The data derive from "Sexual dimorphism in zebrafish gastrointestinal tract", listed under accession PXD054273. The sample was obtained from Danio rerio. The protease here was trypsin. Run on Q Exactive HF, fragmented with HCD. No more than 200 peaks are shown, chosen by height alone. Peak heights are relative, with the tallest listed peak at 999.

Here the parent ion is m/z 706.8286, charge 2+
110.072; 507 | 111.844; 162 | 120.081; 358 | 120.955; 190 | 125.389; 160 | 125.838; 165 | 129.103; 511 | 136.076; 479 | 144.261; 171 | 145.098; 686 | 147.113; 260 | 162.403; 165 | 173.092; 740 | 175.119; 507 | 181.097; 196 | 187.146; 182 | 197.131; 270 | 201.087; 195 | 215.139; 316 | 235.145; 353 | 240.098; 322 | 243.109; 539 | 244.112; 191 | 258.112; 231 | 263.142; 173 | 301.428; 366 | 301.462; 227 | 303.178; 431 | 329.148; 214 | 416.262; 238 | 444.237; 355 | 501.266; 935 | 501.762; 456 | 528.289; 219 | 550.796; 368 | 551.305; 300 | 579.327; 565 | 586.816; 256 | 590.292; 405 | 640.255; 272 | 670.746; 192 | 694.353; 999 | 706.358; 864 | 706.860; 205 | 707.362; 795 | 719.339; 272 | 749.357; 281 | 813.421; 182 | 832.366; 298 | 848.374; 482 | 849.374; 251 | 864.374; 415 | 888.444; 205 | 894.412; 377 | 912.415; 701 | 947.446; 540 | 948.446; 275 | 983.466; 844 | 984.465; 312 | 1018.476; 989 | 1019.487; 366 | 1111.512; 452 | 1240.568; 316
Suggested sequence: TAEQAW(+31.99)DYLQR
Match confidence: good, 90%
Elemental formula: C61H89N17O22 | Monoisotopic mass: 1411.6368 Da | Species: Danio rerio | Measured neutral mass: 1411.643 Da | Order not fixed by the main ion series: T1-A2
Peak identities: 136.076 (imm Y) | 145.098 (a2) | 173.092 (b2) | 175.119 (y1) | 303.178 (y2) | 329.148 (int(AEQ)) | 416.262 (y3) | 579.327 (y4) | 694.353 (y5) | 894.412 (y6-H2O) | 912.415 (y6) | 983.466 (y7) | 984.465 (y7 isotope) | 1111.512 (y8) | 1240.568 (y9)